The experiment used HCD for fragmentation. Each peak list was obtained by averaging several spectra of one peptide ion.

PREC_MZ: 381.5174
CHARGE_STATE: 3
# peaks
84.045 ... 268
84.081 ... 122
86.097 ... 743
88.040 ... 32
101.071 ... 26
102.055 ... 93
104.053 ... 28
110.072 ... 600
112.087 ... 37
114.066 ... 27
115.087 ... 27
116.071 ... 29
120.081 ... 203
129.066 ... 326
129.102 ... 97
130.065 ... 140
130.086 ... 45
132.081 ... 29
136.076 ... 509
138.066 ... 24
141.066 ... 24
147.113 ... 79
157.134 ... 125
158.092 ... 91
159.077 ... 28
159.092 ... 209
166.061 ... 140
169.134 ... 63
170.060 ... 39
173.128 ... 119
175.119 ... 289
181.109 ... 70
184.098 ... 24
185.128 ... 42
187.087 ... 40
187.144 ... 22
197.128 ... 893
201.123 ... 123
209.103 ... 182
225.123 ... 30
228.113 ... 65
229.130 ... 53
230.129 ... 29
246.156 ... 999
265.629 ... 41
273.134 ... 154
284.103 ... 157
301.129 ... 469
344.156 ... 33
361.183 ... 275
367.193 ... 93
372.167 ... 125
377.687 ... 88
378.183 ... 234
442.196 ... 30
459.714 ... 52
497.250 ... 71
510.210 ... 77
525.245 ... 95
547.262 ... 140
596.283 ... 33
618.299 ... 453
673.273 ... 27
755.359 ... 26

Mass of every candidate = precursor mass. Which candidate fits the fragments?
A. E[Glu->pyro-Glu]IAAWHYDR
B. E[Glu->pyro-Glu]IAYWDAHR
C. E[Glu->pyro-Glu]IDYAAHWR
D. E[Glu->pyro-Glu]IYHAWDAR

D, namely E[Glu->pyro-Glu]IYHAWDAR.

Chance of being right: 99%
Marked peaks:
84.05: a1
86.10: imm. L/I
88.04: imm. D
110.07: imm. H
112.09: imm. R-17
136.08: imm. Y
158.09: y1-17
159.09: imm. W
175.12: y1
181.11: int. HA-28
197.13: a2
209.10: int. HA
225.12: b2
229.13: y2-17
246.16: y2
273.13: int. YH-28
301.13: int. YH
344.16: y3-17
361.18: y3
372.17: int. YHA
378.18: y6(2+)
459.71: y7(2+)
497.25: a4
510.21: int. HAWD
525.25: b4
547.26: y4
596.28: b5
618.30: y5
755.36: y6